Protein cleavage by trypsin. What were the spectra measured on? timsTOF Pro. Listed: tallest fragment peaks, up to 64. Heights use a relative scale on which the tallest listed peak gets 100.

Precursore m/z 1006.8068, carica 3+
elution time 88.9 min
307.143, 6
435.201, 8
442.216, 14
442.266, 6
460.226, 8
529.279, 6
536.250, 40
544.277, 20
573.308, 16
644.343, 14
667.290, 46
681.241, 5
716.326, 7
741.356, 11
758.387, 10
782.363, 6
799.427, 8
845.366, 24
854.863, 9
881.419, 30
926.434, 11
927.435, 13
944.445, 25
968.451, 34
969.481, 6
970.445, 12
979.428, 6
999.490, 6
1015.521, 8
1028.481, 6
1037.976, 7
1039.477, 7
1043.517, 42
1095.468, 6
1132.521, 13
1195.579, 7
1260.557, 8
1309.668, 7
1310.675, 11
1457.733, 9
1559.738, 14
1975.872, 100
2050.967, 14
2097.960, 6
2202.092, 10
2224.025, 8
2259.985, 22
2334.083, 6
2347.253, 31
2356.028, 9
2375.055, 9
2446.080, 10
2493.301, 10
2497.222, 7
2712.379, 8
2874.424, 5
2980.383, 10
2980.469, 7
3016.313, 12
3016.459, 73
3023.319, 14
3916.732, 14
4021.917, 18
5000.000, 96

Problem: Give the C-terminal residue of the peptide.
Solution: Lysine, K.

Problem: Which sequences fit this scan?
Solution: MNTLLANGEVPGLFEGDEYSTLMTQC(cam)K (very high, 99%)

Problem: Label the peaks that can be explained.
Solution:
307.14,y2
435.20,y3
442.22,b4-H2O
442.27,int. NTLL
460.23,b4
536.25,y4
544.28,int. PGLFE
573.31,b5
644.34,b6
667.29,y5
741.36,b7-NH3
758.39,b7
854.86,y14++
881.42,y7
926.43,b9-H2O
927.44,b9-H2O iso1
944.45,b9
968.45,y8
979.43,y17-H2O++
1015.52,a10
1037.98,y18++
1043.52,b10
1260.56,y10
1310.68,b13
1457.73,b14
1975.87,y17
2334.08,b22-H2O
2375.06,y21
2446.08,y22

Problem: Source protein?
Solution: Dynein heavy chain, cytoplasmic (EDS130_LOCUS21755, A0A814RNX3, Adineta ricciae), residues 3034 to 3060 (shared; other genes: 8).

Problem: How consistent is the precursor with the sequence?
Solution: Expected m/z 1006.8013; deviation +5.5 ppm.

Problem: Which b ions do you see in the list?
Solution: b4, b5, b6, b7, b9, b10, b13 and b14.